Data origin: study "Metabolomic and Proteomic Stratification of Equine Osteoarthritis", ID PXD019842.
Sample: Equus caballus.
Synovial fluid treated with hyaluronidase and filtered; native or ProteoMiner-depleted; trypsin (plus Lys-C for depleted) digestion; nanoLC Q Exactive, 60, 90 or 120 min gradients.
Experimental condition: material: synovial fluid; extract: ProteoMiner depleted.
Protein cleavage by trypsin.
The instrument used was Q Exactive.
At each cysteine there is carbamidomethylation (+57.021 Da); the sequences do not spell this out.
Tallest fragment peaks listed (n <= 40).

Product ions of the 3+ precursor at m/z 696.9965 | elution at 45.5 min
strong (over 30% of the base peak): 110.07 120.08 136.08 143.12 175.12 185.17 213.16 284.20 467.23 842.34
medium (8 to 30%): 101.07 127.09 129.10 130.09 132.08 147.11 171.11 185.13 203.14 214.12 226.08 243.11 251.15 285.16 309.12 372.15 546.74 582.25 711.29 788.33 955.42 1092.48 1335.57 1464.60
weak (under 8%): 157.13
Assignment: VLAVNQENEHLMEDYER
Probability: 99%
Modified residues: none
Chemical formula: C88H137N25O32S
Mass error: +4.5 ppm
Backbone bonds with an ion: 11 of 16
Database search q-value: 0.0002
Protein match: F-actin cross-linking protein (ACTN4, A0A3Q2GVL2)
Protein positions: 284-300
Taxon: Equus caballus
Stretches of unproven order: V1-L2, V4-Q6, N8-E9, Y15-E16
Peak annotations:
101.07 → immonium Q
110.07 → immonium H
136.08 → immonium Y
143.12 → internal-AV-28
157.13 → internal-LA-28
171.11 → internal-AV
175.12 → y1
185.13 → internal-LA
185.17 → a2
213.16 → b2
214.12 → internal-VN
243.11 → internal-NQ
251.15 → internal-HL
284.20 → b3
285.16 → internal-AVN
372.15 → internal-NQE
467.23 → y3
546.74 → y8^2
582.25 → y4
711.29 → y5
788.33 → y12-17^2
842.34 → y6
955.42 → y7
1092.48 → y8
1335.57 → y10
1464.60 → y11